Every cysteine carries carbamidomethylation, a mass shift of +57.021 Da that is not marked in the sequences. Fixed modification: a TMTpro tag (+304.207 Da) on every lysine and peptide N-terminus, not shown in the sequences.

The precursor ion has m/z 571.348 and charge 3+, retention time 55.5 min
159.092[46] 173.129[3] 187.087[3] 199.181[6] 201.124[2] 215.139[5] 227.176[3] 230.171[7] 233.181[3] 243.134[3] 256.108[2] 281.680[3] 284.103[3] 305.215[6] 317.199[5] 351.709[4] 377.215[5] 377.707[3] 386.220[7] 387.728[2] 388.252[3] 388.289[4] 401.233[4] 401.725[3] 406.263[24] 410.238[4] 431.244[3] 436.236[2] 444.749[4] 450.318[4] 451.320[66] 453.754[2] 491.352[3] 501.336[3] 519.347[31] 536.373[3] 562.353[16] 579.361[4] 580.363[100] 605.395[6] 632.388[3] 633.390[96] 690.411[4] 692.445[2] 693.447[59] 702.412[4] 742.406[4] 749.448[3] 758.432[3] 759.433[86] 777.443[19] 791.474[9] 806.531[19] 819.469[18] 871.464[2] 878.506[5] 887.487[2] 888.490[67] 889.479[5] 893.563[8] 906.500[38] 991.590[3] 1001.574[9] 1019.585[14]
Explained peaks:
  451.320 y1 +K
  580.363 y2 +E
  693.447 y3 +L
  806.531 y4 +L
  893.563 y5 +S
  406.263 b1 +T
  519.347 b2 +I
  633.390 b3 +N
  819.469 b4 +W
  906.500 b5 +S
  1019.585 b6 +L
  562.353 y2-H2O
  281.680 y2-H2O++
  501.336 b2-H2O
  888.490 b5-H2O
  889.479 b5-NH3
  1001.574 b6-H2O
  491.352 a2
  605.395 a3
  791.474 a4
  878.506 a5
  991.590 a6
  173.129 int SL-CO
  199.181 int LL-CO
  201.124 int SL
  215.139 int LE-CO
  227.176 int LL
  243.134 int LE
  159.092 Imm-W
  305.215 whole tag
Proposed sequence: TINWSLLEK
Certainty: 99%
Calculated mass: 1711.0166 Da
Protein: Protein kinase C delta type (Prkcd, P28867)
Order not fixed by the main ion series: none

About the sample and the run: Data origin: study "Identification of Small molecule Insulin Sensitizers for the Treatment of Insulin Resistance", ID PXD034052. Source species: Mus musculus. Sample conditions: multiplex: pooled TMTpro-16plex channels of mixed experimental conditions. For digestion, trypsin was used. The mass spectrometer used was Orbitrap Eclipse, with HCD as the fragmentation method.